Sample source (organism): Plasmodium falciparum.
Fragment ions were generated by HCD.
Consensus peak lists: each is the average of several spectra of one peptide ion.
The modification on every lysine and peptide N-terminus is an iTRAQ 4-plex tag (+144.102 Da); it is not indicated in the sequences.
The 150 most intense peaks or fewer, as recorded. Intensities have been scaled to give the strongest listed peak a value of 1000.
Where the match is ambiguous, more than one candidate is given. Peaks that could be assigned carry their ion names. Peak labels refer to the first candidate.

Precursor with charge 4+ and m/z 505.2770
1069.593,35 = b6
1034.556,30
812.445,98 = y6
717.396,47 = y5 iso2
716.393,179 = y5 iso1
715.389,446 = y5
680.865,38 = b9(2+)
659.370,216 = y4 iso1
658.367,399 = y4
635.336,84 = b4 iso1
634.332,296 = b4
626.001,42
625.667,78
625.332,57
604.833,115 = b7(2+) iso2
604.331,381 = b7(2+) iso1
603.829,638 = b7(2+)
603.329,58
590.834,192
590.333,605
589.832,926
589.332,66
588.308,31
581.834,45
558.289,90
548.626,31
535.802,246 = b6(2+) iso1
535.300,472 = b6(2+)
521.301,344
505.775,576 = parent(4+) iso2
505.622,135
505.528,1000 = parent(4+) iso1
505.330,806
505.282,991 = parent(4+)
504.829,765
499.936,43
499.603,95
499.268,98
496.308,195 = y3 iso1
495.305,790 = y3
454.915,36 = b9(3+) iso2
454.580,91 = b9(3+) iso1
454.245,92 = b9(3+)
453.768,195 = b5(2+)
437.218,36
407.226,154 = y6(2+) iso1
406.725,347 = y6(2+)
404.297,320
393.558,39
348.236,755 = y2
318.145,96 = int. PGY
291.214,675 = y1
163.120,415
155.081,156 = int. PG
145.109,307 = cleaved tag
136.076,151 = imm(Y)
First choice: INFDKYHPGYFGK (99%)
Modifications: only the fixed ones
Elemental formula: C89[13C]9H140N21[15N]3O22
Stretches of unproven order: I1-D4